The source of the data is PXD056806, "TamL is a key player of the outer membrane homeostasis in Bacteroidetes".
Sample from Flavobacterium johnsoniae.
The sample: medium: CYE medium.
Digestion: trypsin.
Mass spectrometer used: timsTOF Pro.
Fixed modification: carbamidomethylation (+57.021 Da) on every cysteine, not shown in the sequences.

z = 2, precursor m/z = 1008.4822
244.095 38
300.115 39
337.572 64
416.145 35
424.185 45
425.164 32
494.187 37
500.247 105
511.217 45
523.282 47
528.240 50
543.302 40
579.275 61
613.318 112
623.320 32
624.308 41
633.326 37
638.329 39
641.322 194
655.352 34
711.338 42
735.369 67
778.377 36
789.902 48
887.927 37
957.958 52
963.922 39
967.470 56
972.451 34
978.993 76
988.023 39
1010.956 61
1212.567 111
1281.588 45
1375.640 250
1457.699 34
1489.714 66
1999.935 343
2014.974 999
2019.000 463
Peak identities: 1212.567 y11 | 1375.640 y12 | 244.095 b2 | 528.240 b5 | 641.322 b6 | 967.470 b8 | 1281.588 b11 | 511.217 b5-NH3 | 623.320 b6-H2O | 624.308 b6-NH3 | 500.247 a5
Sequence: NENGLIYYSLNGSSEEVK
Assignment confidence: high, 90%
Other possibilities: nothing close
Modifications: none; Matched intensity: 24%; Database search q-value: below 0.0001; Order not shown by the fragments: N1-E2, N3-L5, S9-N11, G12-K18